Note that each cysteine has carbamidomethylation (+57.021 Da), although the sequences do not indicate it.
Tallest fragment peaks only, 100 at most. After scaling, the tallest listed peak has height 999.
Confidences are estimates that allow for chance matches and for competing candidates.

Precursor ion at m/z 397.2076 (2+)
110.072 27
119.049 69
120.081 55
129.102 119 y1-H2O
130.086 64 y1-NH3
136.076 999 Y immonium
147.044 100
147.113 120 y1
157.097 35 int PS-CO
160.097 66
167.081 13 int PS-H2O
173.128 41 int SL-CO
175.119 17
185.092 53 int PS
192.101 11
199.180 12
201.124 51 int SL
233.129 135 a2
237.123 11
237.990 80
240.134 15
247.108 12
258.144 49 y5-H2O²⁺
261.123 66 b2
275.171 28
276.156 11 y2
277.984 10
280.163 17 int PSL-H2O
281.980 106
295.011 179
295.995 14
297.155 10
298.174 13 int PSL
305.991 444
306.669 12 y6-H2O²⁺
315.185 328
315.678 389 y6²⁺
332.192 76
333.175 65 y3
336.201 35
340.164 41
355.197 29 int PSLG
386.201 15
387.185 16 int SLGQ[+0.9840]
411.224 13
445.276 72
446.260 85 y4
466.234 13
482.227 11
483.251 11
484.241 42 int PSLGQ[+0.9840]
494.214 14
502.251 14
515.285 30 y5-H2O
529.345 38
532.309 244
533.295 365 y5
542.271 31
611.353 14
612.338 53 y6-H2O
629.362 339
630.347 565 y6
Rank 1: YPSLGQ[+0.9840]K
Posterior probability: 0.99
Mods: deamidation on Q6 | Calculated monoisotopic mass: 792.4018 Da | Error: -1.4 ppm | Matched intensity: 57% | Backbone bonds with an ion: 6 of 6 | Organism: Homo sapiens

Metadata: Biological source: Homo sapiens. Digestion was done with trypsin. Precursor fragmentation: HCD.